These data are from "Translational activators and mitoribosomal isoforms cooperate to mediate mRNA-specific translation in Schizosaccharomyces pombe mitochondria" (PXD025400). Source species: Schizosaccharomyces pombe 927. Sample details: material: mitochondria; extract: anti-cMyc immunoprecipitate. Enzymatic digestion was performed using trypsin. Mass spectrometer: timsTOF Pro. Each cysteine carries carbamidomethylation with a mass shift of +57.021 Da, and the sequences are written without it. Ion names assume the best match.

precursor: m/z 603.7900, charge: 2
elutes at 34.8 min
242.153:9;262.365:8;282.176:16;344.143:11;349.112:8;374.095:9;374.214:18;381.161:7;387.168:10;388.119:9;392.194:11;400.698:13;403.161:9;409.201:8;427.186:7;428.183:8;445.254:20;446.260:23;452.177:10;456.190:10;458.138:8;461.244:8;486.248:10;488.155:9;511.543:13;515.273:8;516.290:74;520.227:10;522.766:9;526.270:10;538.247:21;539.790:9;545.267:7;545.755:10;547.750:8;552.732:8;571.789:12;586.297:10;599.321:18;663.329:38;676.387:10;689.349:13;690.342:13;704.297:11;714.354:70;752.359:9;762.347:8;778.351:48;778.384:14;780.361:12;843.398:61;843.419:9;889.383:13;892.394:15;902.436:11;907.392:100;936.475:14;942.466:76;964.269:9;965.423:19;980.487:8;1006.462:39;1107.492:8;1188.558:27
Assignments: {"y8": 907.392, "y9-CH4SO": 942.466, "y5": 516.290, "y7-CH4SO": 714.354, "y8-CH4SO": 843.398, "y7": 778.351, "y9": 1006.462, "y6": 663.329, "y4": 445.254, "y3": 374.214, "y8-H2O": 889.383, "int(VED)": 344.143, "y7-NH3^2": 381.161}
Interpretation: VTVEDM(+15.99)AAQAR
Match probability: 0.99
Chemical formula: C48H83N15O19S
Mass error: -4.6 ppm
Matched intensity: 50%
Cleavages seen: 7 of 10
Measured neutral mass: 1205.565 Da
Residues whose order the peaks leave open: V1-T2, Q9-R11